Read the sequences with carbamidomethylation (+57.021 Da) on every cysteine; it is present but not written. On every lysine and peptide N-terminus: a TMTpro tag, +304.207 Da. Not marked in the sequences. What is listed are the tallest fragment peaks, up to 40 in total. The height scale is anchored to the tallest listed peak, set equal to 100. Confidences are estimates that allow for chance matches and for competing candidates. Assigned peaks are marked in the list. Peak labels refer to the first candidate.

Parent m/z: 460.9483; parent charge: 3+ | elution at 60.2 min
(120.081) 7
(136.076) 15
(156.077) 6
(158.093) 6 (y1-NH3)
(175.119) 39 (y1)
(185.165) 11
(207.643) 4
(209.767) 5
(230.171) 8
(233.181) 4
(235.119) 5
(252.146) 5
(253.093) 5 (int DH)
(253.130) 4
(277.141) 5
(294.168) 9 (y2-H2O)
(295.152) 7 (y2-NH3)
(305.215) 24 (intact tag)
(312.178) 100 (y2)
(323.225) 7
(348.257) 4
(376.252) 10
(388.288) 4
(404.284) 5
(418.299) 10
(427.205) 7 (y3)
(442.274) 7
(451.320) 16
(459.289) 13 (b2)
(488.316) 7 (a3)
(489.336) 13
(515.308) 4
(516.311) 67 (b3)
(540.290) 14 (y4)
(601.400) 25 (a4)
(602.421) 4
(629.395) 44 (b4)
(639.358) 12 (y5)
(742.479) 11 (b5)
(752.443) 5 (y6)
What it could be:
1) PGGLLVIDHR 0.99
Elemental formula: C56[13C]7H106N16[15N]2O16
Calculated mass: 1379.8210 Da
Share of listed intensity explained: 71%
Bonds covered: 8 of 9
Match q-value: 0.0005
Organism: Rattus norvegicus
Stretches of unproven order: P1-G2

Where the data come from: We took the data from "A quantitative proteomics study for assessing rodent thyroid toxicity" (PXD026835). This sample is of Rattus norvegicus origin. The sample: strain: Wistar (RjHan:WI), male; material: liver; fraction: 1. The digestion used trypsin. The instrument in this experiment was Q Exactive HF; ions were fragmented by HCD.